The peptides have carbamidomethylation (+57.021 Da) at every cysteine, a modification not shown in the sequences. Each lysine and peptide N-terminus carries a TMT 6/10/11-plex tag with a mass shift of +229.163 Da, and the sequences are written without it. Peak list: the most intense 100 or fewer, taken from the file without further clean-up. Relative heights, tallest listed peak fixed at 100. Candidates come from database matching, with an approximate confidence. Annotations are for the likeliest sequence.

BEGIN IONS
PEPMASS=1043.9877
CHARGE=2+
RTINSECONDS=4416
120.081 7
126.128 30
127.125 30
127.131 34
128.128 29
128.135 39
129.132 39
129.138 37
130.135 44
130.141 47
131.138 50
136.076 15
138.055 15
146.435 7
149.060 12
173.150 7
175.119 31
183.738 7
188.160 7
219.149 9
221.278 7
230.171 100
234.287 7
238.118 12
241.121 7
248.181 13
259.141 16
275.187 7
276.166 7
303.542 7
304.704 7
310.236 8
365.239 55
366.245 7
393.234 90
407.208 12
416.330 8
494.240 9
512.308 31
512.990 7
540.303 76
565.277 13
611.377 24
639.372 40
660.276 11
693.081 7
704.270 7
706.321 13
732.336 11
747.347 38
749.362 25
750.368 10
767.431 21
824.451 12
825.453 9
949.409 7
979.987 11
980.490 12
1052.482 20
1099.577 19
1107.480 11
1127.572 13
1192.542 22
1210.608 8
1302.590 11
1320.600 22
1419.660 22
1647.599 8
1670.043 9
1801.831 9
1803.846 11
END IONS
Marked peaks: 120.081 = imm(F) | 126.128 = reporter ion | 127.125 = reporter ion | 127.131 = reporter ion | 128.128 = reporter ion | 128.135 = reporter ion | 129.132 = reporter ion | 129.138 = reporter ion | 130.135 = reporter ion | 130.141 = reporter ion | 131.138 = reporter ion | 136.076 = imm(Y) | 175.119 = y1 | 230.171 = intact tag | 259.141 = y2-NH3 | 276.166 = y2 | 365.239 = a1 | 366.245 = a1 M+1 | 393.234 = b1 | 407.208 = y3 | 494.240 = y4 | 512.308 = a2 | 540.303 = b2 | 565.277 = y5 | 611.377 = a3 | 639.372 = b3 | 732.336 = y7-NH3 | 749.362 = y7 | 750.368 = y7 M+1 | 767.431 = b4 | 824.451 = b5 | 825.453 = b5 M+1 | 1052.482 = y10-CH4SO | 1127.572 = b8-CH4SO | 1320.600 = b9-H2O
Putative peptide: YFVQGM[Oxidation]GYM[Oxidation]PSASMTR
Estimated probability: 0.99
Mods: oxidation on M6 and oxidation on M9
Molecular formula: C88[13C]4H140N21[15N]O27S3
Theoretical neutral mass: 2085.9525 Da
Error: +4.0 ppm
Share of listed intensity explained: 73%
Bond coverage: 11 of 15
From protein: Protein NDRG1 (Ndrg1, Q62433)
Position in protein: 307-322
Taxon: Mus musculus
Order taken from the database: M6-M9, P10-S11

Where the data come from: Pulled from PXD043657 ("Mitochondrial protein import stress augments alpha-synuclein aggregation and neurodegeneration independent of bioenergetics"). Taxonomy: Mus musculus. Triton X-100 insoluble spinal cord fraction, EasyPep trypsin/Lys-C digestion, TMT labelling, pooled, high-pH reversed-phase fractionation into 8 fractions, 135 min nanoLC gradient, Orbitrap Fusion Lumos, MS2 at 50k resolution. Experimental condition: material: spinal cord, Triton X-100 insoluble fraction; extract: 0.5% Triton X-100 insoluble fraction. Digestion: trypsin. Analysis was carried out on Orbitrap Fusion Lumos.